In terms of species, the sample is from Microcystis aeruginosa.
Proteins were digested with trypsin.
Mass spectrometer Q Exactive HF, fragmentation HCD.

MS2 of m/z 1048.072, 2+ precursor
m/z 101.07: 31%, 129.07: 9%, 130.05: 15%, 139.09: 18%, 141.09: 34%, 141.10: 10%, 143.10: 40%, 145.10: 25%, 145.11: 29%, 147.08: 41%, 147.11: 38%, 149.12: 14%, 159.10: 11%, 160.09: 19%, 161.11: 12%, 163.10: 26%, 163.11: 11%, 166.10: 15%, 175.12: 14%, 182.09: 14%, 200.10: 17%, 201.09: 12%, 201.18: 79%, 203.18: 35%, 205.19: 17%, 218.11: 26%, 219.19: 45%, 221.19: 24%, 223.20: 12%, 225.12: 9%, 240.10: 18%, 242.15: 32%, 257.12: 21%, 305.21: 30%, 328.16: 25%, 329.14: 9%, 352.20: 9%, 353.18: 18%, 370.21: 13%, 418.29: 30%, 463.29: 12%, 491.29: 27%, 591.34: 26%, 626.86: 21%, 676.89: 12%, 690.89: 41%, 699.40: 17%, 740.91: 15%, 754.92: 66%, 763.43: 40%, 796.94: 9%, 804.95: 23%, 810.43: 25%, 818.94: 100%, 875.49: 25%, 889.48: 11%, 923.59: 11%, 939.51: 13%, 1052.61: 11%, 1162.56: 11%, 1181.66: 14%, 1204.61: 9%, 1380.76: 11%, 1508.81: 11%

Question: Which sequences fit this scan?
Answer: [iTRAQ8plex]-WK[iTRAQ8plex]EEAQQQLQAQ (0.99)

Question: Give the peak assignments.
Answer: 101.07 immonium Q; 129.07 y1-18; 130.05 y1-17; 147.08 y1; 200.10 y2-18; 201.09 y2-17; 218.11 y2; 305.21 cleaved tag; 328.16 y3-18; 329.14 y3-17; 370.21 internal-QQL; 463.29 a1; 491.29 b1; 690.89 b6^2+; 754.92 b7^2+; 810.43 b8-17^2+; 818.94 b8^2+; 875.49 b9^2+; 923.59 b2; 939.51 b10^2+; 1052.61 b3; 1181.66 b4; 1380.76 b6; 1508.81 b7

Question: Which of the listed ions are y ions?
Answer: y1 and y2.